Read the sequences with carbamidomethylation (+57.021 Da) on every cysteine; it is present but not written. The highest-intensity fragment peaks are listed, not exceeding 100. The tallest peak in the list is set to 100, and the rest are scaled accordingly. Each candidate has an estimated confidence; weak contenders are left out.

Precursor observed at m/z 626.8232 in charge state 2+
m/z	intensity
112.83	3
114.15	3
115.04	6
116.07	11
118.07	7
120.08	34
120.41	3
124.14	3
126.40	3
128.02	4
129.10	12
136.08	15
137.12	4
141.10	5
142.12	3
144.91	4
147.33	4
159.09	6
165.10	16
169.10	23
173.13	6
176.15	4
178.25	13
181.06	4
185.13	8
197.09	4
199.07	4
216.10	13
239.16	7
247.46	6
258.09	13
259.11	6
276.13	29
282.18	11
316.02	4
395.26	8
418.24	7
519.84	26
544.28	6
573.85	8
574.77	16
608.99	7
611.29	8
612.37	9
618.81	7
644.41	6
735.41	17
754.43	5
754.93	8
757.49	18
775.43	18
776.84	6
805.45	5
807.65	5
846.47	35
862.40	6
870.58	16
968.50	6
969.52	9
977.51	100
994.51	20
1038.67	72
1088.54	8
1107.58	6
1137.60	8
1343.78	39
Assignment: FQMAYSNLLR(+10.01), probability 0.99
Calculated mass: 1251.6309 Da
Mass error: +0.7 ppm
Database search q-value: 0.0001
From protein: Signal recognition particle 14 kDa protein (SRP14, P37108)
Position in protein: 79-88
Taxon: Homo sapiens
Residues whose order the peaks leave open: F1-Q2, S6-L9
Identified fragments:
imm. F: 120.08
imm. Y: 136.08
y1: 185.13
b2-17: 259.11
b2: 276.13
y9-18^2: 544.28
y5: 612.37
y6: 775.43
y7: 846.47
y8: 977.51
y9-17: 1088.54

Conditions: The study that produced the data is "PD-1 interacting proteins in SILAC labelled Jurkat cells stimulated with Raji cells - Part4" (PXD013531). In terms of species, the sample is from Homo sapiens. Recorded for this sample: strain: Jurkat T cells with heavy-labelled Raji B cells; material: PD-1-OST affinity-purified complexes from cell lysate; extract: Strep-Tactin affinity purification. The protein sample was treated with trypsin for digestion. Instrument | Orbitrap Fusion Lumos. The software merged each recognised isotope cluster into one peak at charge 1.